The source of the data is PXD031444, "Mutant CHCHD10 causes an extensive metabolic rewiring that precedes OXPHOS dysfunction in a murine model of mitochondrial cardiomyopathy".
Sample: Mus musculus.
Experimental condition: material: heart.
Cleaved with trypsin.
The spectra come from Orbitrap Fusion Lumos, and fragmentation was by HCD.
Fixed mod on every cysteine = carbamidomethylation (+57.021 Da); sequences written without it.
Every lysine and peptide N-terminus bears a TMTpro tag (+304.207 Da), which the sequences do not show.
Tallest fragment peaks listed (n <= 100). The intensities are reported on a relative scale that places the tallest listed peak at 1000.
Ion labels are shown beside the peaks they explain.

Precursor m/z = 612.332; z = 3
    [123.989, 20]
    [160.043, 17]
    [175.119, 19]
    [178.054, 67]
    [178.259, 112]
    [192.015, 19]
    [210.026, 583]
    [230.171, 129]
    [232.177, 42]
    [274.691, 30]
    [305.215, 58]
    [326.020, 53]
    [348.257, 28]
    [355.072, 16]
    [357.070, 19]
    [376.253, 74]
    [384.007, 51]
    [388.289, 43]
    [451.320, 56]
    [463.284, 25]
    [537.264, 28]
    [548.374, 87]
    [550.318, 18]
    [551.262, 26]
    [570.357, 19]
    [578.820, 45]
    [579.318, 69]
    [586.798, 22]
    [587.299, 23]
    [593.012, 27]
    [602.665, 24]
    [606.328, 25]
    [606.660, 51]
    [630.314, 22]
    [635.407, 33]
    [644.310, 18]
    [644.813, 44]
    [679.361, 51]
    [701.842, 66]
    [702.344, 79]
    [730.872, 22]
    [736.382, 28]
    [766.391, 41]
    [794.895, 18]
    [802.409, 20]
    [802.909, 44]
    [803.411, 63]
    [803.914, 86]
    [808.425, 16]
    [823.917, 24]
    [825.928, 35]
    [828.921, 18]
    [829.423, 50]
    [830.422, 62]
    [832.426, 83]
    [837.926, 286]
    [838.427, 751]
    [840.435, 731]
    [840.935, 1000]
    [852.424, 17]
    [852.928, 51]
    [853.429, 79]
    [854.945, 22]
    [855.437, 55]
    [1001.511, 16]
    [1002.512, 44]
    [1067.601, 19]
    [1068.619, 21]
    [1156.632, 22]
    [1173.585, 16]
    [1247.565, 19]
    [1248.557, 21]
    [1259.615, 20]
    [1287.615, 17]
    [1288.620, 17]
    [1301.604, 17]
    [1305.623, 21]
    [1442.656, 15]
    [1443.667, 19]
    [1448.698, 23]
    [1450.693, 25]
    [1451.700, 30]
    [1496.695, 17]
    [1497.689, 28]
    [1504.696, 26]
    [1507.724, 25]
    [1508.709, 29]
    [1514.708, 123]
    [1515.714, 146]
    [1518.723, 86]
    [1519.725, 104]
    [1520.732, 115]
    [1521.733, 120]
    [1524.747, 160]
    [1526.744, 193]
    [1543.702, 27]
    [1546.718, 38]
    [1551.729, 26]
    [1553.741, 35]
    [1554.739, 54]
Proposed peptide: no confident match